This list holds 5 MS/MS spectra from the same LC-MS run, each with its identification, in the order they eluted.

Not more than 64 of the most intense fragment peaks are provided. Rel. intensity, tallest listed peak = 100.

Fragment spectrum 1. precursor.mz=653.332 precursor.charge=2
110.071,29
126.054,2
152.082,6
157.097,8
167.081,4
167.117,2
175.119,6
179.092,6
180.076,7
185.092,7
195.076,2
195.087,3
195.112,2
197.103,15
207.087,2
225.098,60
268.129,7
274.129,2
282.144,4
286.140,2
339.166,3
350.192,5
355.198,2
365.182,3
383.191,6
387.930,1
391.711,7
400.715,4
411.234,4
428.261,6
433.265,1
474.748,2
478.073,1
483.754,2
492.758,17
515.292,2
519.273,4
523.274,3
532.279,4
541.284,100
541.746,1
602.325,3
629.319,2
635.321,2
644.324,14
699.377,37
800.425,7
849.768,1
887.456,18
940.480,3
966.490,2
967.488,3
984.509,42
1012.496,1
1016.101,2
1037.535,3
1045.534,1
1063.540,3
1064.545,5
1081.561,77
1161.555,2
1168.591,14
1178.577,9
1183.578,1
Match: HSPPSTPSSPGVR (prob. 0.99)
Source protein: CapZ-interacting protein (RCSD1, Q6JBY9) | Taxon: Homo sapiens | Stretches of unproven order: P10-V12
Labelled peaks:
- y1+, 175.119
- y4+, 428.261
- y5+, 515.292
- y6+, 602.325
- y7+, 699.377
- y7++, 350.192
- y8+, 800.425
- y8++, 400.715
- y9+, 887.456
- y10+, 984.509
- y10++, 492.758
- y11+, 1081.561
- y11++, 541.284
- y12+, 1168.591
- b2+, 225.098
- y4-NH3+, 411.234
- y8-H2O++, 391.711
- y10-H2O+, 966.490
- y10-NH3+, 967.488
- y10-H2O++, 483.754
- y11-H2O++, 532.279
- b2-H2O+, 207.087
- a2+, 197.103
- precursor-H2O++, 644.324
- int(GV), 157.097
- int(SP-H2O), 167.081
- int(PP-CO), 167.117
- int(SP), 185.092
- int(PP), 195.112
- int(PST-H2O), 268.129
- int(SPP), 282.144
- int(PST), 286.140
- int(PPST), 383.191
- imm(H), 110.071

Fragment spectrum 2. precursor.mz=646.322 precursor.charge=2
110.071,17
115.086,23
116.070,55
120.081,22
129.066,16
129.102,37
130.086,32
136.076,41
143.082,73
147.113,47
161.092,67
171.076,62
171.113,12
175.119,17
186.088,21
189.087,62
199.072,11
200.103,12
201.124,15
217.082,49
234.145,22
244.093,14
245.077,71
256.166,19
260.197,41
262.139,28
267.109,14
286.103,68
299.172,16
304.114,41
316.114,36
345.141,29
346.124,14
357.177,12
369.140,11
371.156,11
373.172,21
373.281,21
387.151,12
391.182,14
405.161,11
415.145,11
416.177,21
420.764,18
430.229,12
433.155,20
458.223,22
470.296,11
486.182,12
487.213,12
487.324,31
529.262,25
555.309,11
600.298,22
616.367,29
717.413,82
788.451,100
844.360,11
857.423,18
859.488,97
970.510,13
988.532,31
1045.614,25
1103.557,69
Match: STDEAATENILK (prob. 0.99)
Source protein: Protein MON2 homolog (MON2, Q7Z3U7) | Taxon: Homo sapiens | Stretches of unproven order: S1-T2
Labelled peaks:
- y1+, 147.113
- y2+, 260.197
- y3+, 373.281
- y4+, 487.324
- y5+, 616.367
- y6+, 717.413
- y7+, 788.451
- y8+, 859.488
- y9+, 988.532
- y10+, 1103.557
- b2+, 189.087
- b3+, 304.114
- b4+, 433.155
- y1-H2O+, 129.102
- y1-NH3+, 130.086
- y4-NH3+, 470.296
- b2-H2O+, 171.076
- b3-H2O+, 286.103
- b4-H2O+, 415.145
- b5-H2O+, 486.182
- a2+, 161.092
- a4+, 405.161
- int(AA-CO), 115.086
- int(AA), 143.082
- int(TD-H2O), 199.072
- int(TD), 217.082
- int(EN), 244.093
- int(DE), 245.077
- int(DEA), 316.114
- int(TEN), 345.141
- int(TDE), 346.124
- int(ENI), 357.177
- int(EAAT), 373.172
- int(DEAA), 387.151
- int(ATEN), 416.177
- int(TENI), 458.223

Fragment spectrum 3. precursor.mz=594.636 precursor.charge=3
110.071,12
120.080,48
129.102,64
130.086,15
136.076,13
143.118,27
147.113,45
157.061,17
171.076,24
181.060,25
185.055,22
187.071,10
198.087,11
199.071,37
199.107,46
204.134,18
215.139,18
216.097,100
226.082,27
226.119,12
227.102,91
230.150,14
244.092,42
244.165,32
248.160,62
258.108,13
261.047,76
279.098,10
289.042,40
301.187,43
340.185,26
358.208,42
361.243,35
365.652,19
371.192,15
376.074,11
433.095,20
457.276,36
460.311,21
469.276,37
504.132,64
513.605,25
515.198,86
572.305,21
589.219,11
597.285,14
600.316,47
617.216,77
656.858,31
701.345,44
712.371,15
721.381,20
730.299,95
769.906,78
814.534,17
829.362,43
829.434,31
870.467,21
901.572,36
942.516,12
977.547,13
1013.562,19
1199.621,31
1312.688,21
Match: NEPEIGEALKEDVGPGK (prob. 0.99)
Source protein: Aldo-keto reductase family 1 member A1 (AKR1A1, P14550) | Taxon: Homo sapiens | Stretches of unproven order: N1-E2, G6-E7
Labelled peaks:
- y1+, 147.113
- y2+, 204.134
- y3+, 301.187
- y4+, 358.208
- y5+, 457.276
- y6+, 572.305
- y7+, 701.345
- y8+, 829.434
- y9+, 942.516
- y10+, 1013.562
- y12+, 1199.621
- y12++, 600.316
- y13++, 656.858
- y14++, 721.381
- y15++, 769.906
- y15+++, 513.605
- b2+, 244.092
- y1-H2O+, 129.102
- y1-NH3+, 130.086
- y14-H2O++, 712.371
- b2-H2O+, 226.082
- b11-NH3++, 597.285
- a2+, 216.097
- int(GEA), 258.108
- int(PEI), 340.185
- int(IGEA), 371.192

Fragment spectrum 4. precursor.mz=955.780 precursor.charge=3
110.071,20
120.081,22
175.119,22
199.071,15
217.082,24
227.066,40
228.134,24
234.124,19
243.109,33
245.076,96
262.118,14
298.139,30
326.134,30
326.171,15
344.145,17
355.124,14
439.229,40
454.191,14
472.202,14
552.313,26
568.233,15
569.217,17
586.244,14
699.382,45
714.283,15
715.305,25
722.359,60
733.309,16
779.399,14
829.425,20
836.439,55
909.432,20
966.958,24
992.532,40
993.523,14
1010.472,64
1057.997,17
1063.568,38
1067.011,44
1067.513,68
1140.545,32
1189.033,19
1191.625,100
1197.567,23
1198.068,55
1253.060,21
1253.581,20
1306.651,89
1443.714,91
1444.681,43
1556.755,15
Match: EDVQNFLSDC[Carbamidomethyl]TIHDGAAGVHFIYTR (prob. 0.99)
Source protein: Heterogeneous nuclear ribonucleoprotein F (HNRNPF, P52597) | Taxon: Homo sapiens | Stretches of unproven order: E1-D2, T11-I12, G15-A16, G18-V19, Y23-T24
Labelled peaks:
- y1+, 175.119
- y3+, 439.229
- y4+, 552.313
- y5+, 699.382
- y6+, 836.439
- y8+, 992.532
- y9+, 1063.568
- y11+, 1191.625
- y12+, 1306.651
- y13+, 1443.714
- y13++, 722.359
- y15++, 829.425
- y16++, 909.432
- y17++, 966.958
- y18++, 1010.472
- y19++, 1067.011
- y20++, 1140.545
- y21++, 1197.567
- b2+, 245.076
- b3+, 344.145
- b4+, 472.202
- b5+, 586.244
- b6+, 733.309
- y19-H2O++, 1057.997
- b2-H2O+, 227.066
- b3-H2O+, 326.134
- b4-H2O+, 454.191
- b5-H2O+, 568.233
- b5-NH3+, 569.217
- b6-H2O+, 715.305
- a2+, 217.082
- int(VQ), 228.134
- int(NF-CO), 234.124
- int(QN), 243.109
- int(NF), 262.118
- imm(H), 110.071
- imm(F), 120.081
- y19++ iso1, 1067.513
- y21++ iso1, 1198.068

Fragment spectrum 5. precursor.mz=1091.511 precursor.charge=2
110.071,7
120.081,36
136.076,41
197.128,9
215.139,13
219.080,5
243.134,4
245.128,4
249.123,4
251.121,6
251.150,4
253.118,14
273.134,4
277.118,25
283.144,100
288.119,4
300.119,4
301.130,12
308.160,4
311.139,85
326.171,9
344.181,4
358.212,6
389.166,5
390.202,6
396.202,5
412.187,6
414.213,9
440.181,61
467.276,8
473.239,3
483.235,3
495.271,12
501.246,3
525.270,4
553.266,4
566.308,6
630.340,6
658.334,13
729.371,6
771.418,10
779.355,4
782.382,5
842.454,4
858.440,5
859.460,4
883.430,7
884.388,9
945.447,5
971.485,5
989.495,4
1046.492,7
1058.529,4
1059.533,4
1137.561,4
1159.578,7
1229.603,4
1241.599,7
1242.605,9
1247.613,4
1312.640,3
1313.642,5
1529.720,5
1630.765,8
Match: YFEITSEAPFLHYLSMFS (prob. 0.90)
Source protein: Coronin-1A (CORO1A, P31146) | Taxon: Homo sapiens | Stretches of unproven order: Y1-F2, T5-E7, P9-M16, F17-S18
Labelled peaks:
- y2+, 253.118
- y10+, 1241.599
- y11+, 1312.640
- b2+, 311.139
- b3+, 440.181
- b4+, 553.266
- a2+, 283.144
- a3+, 412.187
- a4+, 525.270
- int(IT-H2O), 197.128
- int(IT), 215.139
- int(SM), 219.080
- int(EI), 243.134
- int(PF), 245.128
- int(FE-CO), 249.123
- int(LH), 251.150
- int(HY-CO), 273.134
- int(FE), 277.118
- int(SEA), 288.119
- int(HY), 301.130
- int(EIT-H2O), 326.171
- int(EIT), 344.181
- int(PFL), 358.212
- int(TSEA), 389.166
- int(FEI), 390.202
- int(LHY), 414.213
- int(PFLH), 495.271
- int(HYLS), 501.246
- int(PFLHY), 658.334
- int(PFLHYL), 771.418
- imm(H), 110.071
- imm(F), 120.081
- imm(Y), 136.076
- y10+ iso1, 1242.605
- y11+ iso1, 1313.642

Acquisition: Material from Homo sapiens was analysed. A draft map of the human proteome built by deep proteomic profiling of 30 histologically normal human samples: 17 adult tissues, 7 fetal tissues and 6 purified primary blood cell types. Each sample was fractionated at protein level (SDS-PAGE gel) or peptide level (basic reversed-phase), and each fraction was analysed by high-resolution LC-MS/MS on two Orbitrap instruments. Sample details: clinical group: histologically normal; time: adult; material: B cells; extract: basic reversed-phase peptide fractionation; method: basic reversed-phase fractionation, LTQ Orbitrap Elite; fraction: 16. The experiment used HCD for fragmentation.